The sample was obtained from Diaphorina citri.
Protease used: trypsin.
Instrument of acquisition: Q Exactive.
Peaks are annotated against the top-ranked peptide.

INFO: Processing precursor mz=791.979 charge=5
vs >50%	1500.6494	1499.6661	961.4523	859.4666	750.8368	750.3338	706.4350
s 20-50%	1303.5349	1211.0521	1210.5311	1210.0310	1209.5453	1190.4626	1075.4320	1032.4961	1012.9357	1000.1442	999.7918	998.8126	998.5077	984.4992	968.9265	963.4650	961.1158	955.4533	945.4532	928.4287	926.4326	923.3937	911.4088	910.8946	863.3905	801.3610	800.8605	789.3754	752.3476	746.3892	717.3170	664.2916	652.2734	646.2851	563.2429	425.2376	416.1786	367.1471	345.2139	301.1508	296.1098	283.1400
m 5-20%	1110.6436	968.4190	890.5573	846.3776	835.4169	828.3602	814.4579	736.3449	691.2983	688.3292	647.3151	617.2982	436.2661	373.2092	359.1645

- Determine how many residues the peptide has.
  36 residues long.

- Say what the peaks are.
  * 283.1400 = b3-18
* 296.1098 = y2
* 301.1508 = b3
* 367.1471 = y3
* 416.1786 = b4
* 425.2376 = internal-PVLD
* 563.2429 = b5
* 617.2982 = y5
* 646.2851 = b6-18
* 652.2734 = y11(2+)
* 664.2916 = b6
* 688.3292 = y6
* 717.3170 = b7-18
* 750.3338 = y13(2+)
* 750.8368 = y13(2+) 13C
* 789.3754 = y7
* 800.8605 = y14(2+)
* 801.3610 = y14(2+) 13C
* 863.3905 = b8
* 910.8946 = y16(2+)
* 926.4326 = y8
* 961.1158 = y26(3+)
* 961.4523 = y26(3+) 13C
* 968.4190 = y17(2+)
* 968.9265 = y17(2+) 13C
* 998.8126 = y27(3+)
* 1075.4320 = y9
* 1190.4626 = y10
* 1209.5453 = y22(2+)
* 1303.5349 = y11
* 1499.6661 = y13

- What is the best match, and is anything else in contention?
  ATQDFTAQVIVLNHPGQISN[+0.9840]GYTPVLDC[+45.9877]HTAHIAC[+45.9877]K 95%

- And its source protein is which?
  Elongation factor 1-alpha (LOC103514985, A0A1S3DCE5), residues 336 to 371.